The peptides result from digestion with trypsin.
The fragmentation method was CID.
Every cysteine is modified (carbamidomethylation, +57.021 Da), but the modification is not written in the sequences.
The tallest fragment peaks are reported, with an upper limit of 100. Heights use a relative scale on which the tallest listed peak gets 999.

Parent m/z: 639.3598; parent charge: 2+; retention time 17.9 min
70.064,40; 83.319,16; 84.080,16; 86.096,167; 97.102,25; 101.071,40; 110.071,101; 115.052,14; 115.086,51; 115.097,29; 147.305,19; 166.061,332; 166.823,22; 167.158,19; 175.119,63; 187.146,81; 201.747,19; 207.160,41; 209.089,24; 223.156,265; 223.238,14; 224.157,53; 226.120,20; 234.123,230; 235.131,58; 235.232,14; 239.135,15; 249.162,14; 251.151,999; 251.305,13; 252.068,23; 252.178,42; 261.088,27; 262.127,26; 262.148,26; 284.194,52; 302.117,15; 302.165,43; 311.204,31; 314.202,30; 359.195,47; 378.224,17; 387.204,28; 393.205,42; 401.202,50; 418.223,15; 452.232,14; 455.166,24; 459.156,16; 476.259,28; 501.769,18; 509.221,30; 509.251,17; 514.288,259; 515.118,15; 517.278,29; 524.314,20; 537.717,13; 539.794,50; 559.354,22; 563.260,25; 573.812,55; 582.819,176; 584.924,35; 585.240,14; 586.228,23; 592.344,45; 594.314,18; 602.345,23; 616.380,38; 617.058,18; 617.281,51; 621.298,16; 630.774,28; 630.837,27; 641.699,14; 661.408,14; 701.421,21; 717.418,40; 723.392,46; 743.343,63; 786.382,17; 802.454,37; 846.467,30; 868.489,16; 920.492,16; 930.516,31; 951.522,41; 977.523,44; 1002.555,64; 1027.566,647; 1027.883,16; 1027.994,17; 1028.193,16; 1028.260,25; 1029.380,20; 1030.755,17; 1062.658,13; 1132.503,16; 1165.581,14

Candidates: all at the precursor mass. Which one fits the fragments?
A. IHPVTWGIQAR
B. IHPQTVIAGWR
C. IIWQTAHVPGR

Chosen: B (IHPQTVIAGWR). The number of matched b and y ions is 6 for A, 11 for B and 2 for C.

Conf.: near certain, 99%
Interpreted peaks:
ion	m/z
y1	175.12
y3	418.22
y5	602.35
y6	701.42
y7	802.45
y8	930.52
y9	1027.57
y9^2+	514.29
y10^2+	582.82
b2	251.15
b4	476.26
y10-H2O^2+	573.81
a2	223.16
precursor-NH3^2+	630.84
PQ internal	226.12
P immonium	70.06
L/I immonium	86.10
Q immonium	101.07
H immonium	110.07